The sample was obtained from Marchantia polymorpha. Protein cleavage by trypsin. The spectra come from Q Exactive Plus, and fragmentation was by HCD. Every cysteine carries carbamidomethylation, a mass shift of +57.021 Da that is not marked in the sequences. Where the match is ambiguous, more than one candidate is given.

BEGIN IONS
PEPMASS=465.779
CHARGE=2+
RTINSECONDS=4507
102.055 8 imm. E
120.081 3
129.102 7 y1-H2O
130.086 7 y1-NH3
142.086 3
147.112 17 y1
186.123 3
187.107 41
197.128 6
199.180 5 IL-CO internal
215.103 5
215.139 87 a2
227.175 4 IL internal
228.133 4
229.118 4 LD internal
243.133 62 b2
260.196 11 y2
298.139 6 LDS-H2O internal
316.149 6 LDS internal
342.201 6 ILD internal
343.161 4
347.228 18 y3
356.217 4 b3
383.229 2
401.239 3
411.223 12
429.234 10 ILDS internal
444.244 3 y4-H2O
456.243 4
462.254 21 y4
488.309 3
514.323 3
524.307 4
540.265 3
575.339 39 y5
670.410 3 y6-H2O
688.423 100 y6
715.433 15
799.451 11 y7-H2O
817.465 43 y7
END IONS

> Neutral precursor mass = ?
929.543 Da. Working: subtract the proton mass 1.00728 from the m/z, then multiply by 2.

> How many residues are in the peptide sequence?
Length: 8 residues.

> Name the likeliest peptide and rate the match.
LEILDSIK, almost certain

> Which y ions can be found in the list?
y1, y2, y3, y4, y5, y6 and y7.

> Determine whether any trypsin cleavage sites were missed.
No missed cleavages.